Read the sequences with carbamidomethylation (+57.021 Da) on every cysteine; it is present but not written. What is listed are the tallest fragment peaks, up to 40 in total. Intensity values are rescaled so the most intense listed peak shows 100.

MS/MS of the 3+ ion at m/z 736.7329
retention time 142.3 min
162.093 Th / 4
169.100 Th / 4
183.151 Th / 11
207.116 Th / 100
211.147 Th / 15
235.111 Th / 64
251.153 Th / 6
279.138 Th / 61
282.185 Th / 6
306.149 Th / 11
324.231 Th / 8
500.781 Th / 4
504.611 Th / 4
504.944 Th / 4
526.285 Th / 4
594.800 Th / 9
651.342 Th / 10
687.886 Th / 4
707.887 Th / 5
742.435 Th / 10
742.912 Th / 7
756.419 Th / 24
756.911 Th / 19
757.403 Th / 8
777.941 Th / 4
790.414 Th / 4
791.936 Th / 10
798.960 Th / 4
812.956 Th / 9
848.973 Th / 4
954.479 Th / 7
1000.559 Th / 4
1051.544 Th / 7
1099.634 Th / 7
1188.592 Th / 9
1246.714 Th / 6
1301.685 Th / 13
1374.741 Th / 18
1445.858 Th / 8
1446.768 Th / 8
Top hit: unidentified
Neutral mass: 2207.177 Da

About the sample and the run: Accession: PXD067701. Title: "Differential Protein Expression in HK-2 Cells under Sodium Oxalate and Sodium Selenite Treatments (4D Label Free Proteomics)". The sample is from Homo sapiens. The sample: strain: HK-2; material: cells; treatment: sodium oxalate. The proteins had been digested by trypsin. Run on Q Exactive, fragmented with HCD.